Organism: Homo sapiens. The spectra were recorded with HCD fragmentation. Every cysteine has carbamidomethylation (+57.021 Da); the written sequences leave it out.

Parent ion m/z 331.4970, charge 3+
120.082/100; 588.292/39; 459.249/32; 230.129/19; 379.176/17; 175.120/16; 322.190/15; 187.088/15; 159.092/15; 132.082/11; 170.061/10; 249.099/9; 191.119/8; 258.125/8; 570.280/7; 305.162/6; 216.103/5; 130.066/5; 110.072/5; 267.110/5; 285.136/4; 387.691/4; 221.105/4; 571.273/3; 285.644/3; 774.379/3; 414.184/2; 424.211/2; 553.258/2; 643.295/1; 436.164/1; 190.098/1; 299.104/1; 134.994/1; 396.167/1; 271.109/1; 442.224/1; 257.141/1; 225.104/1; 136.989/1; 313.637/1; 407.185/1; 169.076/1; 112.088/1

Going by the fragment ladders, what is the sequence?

A precursor at m/z 331.4970 with charge 3+ means a neutral mass of 991.469 Da.

y-ion series, C-terminus onward, starting at 19.018 (water plus a proton):
y1 175.120: +156.102 = R
y2 322.190: +147.070 = F
y3 459.249: +137.059 = H
y4 588.292: +129.043 = E
y5 774.379: +186.087 = W
The last y ion falls 218.10 short of MH+, which corresponds to possibly A + F (order not shown)

What the steps support is [gap 218.10]WEHFR; they leave the rest open.

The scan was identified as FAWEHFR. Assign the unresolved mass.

- FA: calculated 218.106, observed 218.10
The peptide's calculated mass is 991.466 Da.

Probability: 99%
Matched peaks: y(1) 175.120, y(2) 322.190, y(3) 459.249, y(3)²⁺ 230.129, y(4) 588.292, y(5) 774.379, y(5)²⁺ 387.691, y(2)-NH3 305.162, y(3)-NH3 442.224, y(4)-H2O 570.280, y(4)-NH3 571.273, y(4)-H2O²⁺ 285.644, y(5)-NH3²⁺ 379.176, a(2) 191.119, internal-EH-H2O 249.099, internal-HF-CO 257.141, internal-AW 258.125, internal-EH 267.110, internal-HF 285.136, internal-EHF-H2O 396.167, internal-EHF 414.184, immonium H 110.072, immonium R-NH3 112.088, immonium F 120.082, immonium W 159.092